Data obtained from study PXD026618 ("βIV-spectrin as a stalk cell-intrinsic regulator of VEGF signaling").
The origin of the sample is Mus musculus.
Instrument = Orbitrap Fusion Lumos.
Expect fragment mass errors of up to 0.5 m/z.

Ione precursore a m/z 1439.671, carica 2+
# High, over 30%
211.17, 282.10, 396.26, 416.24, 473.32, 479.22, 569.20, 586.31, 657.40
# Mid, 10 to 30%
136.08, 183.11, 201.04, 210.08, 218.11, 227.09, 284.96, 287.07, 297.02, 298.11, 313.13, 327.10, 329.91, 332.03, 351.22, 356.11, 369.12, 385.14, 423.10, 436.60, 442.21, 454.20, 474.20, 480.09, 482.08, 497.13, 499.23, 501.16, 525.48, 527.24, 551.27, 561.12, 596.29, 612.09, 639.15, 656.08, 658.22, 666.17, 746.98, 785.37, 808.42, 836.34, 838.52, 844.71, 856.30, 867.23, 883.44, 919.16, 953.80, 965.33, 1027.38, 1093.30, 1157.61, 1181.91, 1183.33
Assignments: none
Best candidate: unassigned
Neutral mass: 2877.327 Da